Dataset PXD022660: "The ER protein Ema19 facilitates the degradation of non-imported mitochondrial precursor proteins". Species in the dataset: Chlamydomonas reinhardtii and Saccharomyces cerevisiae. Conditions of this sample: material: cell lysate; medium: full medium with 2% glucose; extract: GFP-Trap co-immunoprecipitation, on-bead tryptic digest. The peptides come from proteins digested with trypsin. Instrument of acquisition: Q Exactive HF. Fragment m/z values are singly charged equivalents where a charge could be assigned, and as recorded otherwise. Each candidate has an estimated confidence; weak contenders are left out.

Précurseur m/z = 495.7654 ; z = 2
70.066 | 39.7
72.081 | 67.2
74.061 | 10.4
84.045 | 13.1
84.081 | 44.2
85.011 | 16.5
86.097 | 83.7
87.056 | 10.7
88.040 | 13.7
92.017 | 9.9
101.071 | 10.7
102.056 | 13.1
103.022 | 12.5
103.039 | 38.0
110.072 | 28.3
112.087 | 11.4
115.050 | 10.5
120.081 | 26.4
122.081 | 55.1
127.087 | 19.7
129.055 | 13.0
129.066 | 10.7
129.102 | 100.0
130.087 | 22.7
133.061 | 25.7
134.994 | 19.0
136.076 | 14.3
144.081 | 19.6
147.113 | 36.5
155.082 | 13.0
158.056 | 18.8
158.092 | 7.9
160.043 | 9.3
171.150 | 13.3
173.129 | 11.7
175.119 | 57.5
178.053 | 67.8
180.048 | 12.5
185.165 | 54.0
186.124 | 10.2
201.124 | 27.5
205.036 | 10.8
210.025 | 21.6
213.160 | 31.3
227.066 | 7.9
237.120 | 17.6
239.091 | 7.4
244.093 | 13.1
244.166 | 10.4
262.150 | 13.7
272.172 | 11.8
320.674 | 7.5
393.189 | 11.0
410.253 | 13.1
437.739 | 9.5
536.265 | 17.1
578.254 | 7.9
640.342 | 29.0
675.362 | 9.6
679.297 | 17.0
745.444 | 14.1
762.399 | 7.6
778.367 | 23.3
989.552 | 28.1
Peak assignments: y_1 +R = 175.119, y_2 +S = 262.150, y_5 +SND = 578.254, y_6 +T = 679.297, y_7 +V = 778.367, b_2 +LV = 213.160, y_1-NH3 = 158.092, a_2 = 185.165, imm. V = 72.081, imm. T = 74.061, imm. L/I = 86.097, imm. N = 87.056, imm. D = 88.040, imm. R-NH3 = 112.087
What it could be:
  LVVTSNDSR - 0.99
Modifications: none
Formula: C40H71N13O16
Calculated monoisotopic mass: 989.5142 Da
Matched intensity: 28%
Organism: Saccharomyces cerevisiae